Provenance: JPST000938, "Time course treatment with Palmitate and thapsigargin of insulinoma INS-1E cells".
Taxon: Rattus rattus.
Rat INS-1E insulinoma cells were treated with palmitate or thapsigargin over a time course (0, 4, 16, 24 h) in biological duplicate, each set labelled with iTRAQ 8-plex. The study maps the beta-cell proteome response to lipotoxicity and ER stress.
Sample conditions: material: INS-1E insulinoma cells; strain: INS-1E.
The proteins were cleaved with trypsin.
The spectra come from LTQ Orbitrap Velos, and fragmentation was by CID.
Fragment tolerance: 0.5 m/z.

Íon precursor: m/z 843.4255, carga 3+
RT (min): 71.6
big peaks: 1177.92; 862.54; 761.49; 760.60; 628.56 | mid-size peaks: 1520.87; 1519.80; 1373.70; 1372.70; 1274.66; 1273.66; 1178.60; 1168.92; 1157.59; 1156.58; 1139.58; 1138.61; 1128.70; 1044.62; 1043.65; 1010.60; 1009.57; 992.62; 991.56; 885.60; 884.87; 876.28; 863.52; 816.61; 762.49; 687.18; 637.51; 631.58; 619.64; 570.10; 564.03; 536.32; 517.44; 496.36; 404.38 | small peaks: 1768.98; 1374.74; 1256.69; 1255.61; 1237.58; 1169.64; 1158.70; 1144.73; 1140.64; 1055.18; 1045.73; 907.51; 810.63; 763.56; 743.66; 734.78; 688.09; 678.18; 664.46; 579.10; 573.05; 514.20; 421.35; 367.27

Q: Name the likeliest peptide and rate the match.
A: [+304.2054]-VINEPGETEVFM[+15.9949]TPQDFVR, 99%

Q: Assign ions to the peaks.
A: {"404.38": "b(1)", "421.35": "y(3)", "517.44": "b(2)", "536.32": "y(4)", "570.10": "y(9)-H2O 2+", "573.05": "b(8) 2+", "579.10": "y(9) 2+", "628.56": "y(10) 2+", "631.58": "b(3)", "637.51": "b(9) 2+", "664.46": "y(5)", "678.18": "b(10)-H2O 2+", "687.18": "b(10) 2+", "743.66": "y(12) 2+", "760.60": "b(11) 2+ or b(4)", "761.49": "y(6)", "762.49": "y(6) iso1", "862.54": "y(7)", "863.52": "y(7) iso1", "884.87": "b(13) 2+ or y(15) 2+", "991.56": "y(8)-H2O", "992.62": "y(8)-H2O iso1", "1009.57": "y(8)", "1010.60": "y(8) iso1", "1043.65": "b(7)", "1044.62": "b(7) iso1", "1144.73": "b(8)", "1156.58": "y(9)", "1157.59": "y(9) iso1", "1168.92": "b(18)-H2O 2+", "1177.92": "b(18) 2+", "1255.61": "y(10)", "1273.66": "b(9)", "1274.66": "b(9) iso1", "1372.70": "b(10)", "1373.70": "b(10) iso1", "1519.80": "b(11)", "1520.87": "b(11) iso1", "1768.98": "y(15)"}

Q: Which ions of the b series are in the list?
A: b1, b2, b3, b7, b8, b9, b10, b11 and b18.

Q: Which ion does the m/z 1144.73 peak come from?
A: What appears at m/z 1144.73 is b(8), namely the first 8 residues (VINEPGET), charge 1+.